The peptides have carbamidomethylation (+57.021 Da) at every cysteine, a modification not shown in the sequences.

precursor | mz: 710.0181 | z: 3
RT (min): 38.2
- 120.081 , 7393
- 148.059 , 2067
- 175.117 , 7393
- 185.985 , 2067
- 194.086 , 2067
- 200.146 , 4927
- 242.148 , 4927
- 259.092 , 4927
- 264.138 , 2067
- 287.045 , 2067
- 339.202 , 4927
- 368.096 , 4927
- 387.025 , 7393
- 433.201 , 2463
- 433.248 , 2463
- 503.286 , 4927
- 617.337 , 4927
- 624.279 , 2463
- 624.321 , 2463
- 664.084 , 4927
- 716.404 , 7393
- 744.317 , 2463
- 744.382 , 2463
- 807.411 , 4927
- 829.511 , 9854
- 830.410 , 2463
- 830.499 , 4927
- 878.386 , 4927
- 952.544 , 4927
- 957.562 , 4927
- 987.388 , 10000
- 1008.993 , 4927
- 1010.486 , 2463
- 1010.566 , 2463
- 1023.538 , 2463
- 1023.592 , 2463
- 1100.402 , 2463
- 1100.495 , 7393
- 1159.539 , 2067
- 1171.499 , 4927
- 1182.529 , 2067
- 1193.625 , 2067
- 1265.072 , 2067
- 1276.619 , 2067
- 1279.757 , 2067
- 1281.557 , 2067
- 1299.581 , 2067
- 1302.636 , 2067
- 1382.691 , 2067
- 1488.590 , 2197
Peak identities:
- 175.117: y1 +R
- 503.286: y5
- 617.337: y6 +N
- 716.404: y7 +V
- 957.562: y9 +QL
- 744.317: b7
- 987.388: b9 +EN
- 1100.495: b10 +L
- 1171.499: b11 +A
- 1299.581: b12 +Q
- 1010.566: y10-H2O
- 1281.557: b12-H2O
Peptide: DPSEDSLENLAQLVNTVGAR, probability 0.90
PTMs: none | Explained intensity: 32% | Cleavages seen: 9 of 19 | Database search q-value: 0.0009 | Measured neutral mass: 2127.032 Da

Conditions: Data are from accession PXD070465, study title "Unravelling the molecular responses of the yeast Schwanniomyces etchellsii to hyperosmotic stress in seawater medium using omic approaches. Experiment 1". Recorded for this sample: organism: Schwanniomyces etchellsii; strain: CECT 11406; material: yeast cells. Digested with trypsin. The mass spectrometer used for acquisition was TripleTOF 6600+.